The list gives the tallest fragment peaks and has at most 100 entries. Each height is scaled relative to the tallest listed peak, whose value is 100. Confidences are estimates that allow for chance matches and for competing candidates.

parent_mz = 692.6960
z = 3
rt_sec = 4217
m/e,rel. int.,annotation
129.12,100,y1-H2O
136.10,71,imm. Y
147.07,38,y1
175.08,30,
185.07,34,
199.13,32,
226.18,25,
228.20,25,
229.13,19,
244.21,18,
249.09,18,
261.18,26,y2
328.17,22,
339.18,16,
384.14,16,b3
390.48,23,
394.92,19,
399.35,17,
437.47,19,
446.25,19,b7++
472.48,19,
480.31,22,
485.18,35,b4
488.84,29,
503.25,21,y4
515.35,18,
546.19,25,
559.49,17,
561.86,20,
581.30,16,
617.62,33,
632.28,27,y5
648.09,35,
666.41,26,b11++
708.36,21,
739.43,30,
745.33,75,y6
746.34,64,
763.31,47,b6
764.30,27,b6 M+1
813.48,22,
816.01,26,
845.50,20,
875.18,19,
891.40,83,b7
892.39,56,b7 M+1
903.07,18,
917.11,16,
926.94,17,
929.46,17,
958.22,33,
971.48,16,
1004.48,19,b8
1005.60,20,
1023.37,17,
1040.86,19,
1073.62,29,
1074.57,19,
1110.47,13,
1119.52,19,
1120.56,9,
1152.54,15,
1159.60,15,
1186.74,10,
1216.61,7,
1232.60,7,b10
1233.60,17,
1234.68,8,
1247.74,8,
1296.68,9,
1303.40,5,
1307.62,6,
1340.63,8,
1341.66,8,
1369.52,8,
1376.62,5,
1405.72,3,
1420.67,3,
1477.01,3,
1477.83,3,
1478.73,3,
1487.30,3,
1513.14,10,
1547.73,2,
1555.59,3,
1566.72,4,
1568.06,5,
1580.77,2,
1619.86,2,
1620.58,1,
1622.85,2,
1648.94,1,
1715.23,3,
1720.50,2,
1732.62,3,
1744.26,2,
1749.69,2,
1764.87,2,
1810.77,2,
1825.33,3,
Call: NRLTYDQINNVIEELNK [99%]
Chemical formula: C89H146N26O31
Theoretical neutral mass: 2075.0647 Da
Error: +0.7 ppm
Matched intensity: 36%
Cleavages seen: 11 of 16
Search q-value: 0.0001
Observed mass: 2075.066 Da

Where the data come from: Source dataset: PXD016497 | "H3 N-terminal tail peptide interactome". The sample originates from Xenopus laevis. Experimental condition: material: egg extract; extract: biotinylated H3.3 N-terminal tail peptide pull-down, streptavidin beads. Proteins were subjected to digestion with trypsin. Note that the data were acquired on Orbitrap Fusion with HCD fragmentation. The fragment scans are low resolution (about ±0.5 m/z).